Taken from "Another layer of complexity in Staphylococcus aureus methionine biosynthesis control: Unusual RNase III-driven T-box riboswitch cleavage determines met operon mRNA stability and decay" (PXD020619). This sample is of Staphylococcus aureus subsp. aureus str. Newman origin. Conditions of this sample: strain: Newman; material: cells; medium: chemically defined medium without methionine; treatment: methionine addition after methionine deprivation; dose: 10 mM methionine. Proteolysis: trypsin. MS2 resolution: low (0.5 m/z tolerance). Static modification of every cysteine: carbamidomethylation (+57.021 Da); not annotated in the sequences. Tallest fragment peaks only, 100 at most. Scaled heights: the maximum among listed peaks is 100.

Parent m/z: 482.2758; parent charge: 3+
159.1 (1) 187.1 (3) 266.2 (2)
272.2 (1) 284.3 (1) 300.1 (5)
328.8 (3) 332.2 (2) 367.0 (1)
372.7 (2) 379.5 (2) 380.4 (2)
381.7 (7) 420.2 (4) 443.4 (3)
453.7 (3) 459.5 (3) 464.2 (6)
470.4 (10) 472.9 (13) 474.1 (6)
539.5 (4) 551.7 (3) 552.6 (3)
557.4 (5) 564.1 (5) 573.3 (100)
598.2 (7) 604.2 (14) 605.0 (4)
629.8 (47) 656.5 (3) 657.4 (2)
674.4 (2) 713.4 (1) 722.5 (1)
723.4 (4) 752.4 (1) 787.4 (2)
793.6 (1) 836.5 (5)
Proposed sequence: GEIPR(+10)EDVATVLK(+8)
Chance of being right: 40%
Also possible: GEIPR(+10)EDVATVIK(+8), probability 20%
The I/L forms fit the peaks equally well.
Precursor neutral mass: 1443.806 Da
Ions assigned (first sequence):
187.1,b2
300.1,b3
539.5,y5
573.3,y10++
629.8,y11++